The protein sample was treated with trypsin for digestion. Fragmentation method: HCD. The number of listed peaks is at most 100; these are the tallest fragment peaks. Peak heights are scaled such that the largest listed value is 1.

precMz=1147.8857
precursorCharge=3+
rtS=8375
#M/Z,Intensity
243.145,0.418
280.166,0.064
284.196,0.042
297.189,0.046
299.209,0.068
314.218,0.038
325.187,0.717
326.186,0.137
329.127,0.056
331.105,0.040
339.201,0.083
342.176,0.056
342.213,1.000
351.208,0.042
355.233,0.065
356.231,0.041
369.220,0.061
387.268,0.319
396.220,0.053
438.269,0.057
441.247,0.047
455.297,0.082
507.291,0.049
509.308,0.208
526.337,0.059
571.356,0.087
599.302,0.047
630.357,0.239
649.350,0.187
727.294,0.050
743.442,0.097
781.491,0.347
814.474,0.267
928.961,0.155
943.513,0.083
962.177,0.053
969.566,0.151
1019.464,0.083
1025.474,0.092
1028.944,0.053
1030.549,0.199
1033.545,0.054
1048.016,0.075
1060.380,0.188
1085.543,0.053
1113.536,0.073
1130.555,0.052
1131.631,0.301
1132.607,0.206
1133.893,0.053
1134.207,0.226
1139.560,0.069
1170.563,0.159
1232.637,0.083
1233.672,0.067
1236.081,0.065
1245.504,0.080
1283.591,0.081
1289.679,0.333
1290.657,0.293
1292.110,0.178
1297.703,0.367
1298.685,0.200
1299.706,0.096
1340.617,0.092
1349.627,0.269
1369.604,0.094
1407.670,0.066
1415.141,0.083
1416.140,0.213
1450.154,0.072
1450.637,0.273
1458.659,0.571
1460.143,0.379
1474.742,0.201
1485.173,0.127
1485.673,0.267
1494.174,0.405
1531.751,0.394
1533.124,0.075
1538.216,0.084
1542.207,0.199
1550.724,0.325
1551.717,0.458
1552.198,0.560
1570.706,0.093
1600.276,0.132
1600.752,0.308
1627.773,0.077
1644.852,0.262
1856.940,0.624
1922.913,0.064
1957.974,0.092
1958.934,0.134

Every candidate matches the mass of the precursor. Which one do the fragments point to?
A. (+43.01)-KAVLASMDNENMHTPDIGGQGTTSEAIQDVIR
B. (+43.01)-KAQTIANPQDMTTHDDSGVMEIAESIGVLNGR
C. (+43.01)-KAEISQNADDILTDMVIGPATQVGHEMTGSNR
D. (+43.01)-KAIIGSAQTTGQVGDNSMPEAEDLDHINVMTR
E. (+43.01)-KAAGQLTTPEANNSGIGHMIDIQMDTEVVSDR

Candidate A.

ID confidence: fairly confident, 90%
Also possible: K(+43.01)AVLASMDNENMHTPDIGGQGTTSEAIQDVIR [doubtful, 10%]
Ion assignments (best match): 387.268 y3+ +VIR, 630.357 y5+ +QD, 743.442 y6+ +I, 814.474 y7+ +A, 943.513 y8+ +E, 1030.549 y9+ +S, 1232.637 y11+ +TT, 1289.679 y12+ +G, 1474.742 y14+ +GQ, 1531.751 y15+ +G, 1644.852 y16+ +I, 1856.940 y18+ +PD, 928.961 y18++, 1957.974 y19+ +T, 1048.016 y20++ +H, 1113.536 y21++ +M, 1170.563 y22++ +N, 1292.110 y24++ +NE, 1349.627 y25++ +D, 1415.141 y26++ +M, 1458.659 y27++ +S, 1494.174 y28++ +A, 1550.724 y29++ +L, 1600.276 y30++ +V, 243.145 b2+ +(+43.01)-KA, 342.213 b3+ +V, 455.297 b4+ +L, 526.337 b5+ +A, 1283.591 y24-NH3++, 1340.617 y25-H2O++, 1450.154 y27-NH3++, 1485.173 y28-H2O++, 1485.673 y28-NH3++, 1542.207 y29-NH3++, 325.187 b3-NH3+, 438.269 b4-NH3+, 509.308 b5-NH3+, 314.218 a3+, 284.196 int. AVL, 355.233 int. AVLA